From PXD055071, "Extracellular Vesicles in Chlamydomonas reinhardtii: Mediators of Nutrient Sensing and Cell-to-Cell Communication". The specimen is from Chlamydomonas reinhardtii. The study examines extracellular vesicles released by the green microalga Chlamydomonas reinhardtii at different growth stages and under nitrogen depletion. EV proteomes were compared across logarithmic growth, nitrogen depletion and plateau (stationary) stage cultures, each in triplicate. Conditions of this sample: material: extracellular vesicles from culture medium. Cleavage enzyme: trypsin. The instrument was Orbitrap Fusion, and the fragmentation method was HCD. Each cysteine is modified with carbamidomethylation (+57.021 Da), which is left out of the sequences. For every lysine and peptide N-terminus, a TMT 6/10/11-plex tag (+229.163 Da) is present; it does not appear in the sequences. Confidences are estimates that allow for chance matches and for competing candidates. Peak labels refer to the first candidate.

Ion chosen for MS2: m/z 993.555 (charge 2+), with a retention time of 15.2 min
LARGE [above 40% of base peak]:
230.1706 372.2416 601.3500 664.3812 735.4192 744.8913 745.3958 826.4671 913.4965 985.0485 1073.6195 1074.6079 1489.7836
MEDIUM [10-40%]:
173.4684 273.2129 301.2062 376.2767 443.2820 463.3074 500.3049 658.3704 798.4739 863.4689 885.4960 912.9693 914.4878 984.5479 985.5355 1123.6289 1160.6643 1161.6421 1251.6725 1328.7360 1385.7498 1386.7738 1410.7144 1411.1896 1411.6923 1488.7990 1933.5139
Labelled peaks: intact tag (230.1706); a1+ (273.2129); b1+ (301.2062); b2+ (372.2416); y1+ (376.2767); b3+ (443.2820); y2+ (463.3074); b4+ (500.3049); b5+ (601.3500); b6+ (658.3704); y4+ (664.3812); y5+ (735.4192); b8+ (826.4671); y6+ (863.4689); a9+ (885.4960); b9+ (913.4965); p-H2O++ (984.5479); p-NH3++ (985.0485); y8+ (1073.6195); b11+ (1123.6289); y9+ (1160.6643); b12+ (1251.6725); y11+ (1328.7360); y12+ (1385.7498)
Putative peptide: AAAGTGPASPLQASNSK, very strong
Formula: C79[13C]8H146N22[15N]2O28
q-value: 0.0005
Protein match: Uncharacterized protein (CHLRE_10g432450v5, A0A2K3D9Y6)
Observed mass: 1985.095 Da
Residues whose order the peaks leave open: P7-A8, P10-L11, S14-N15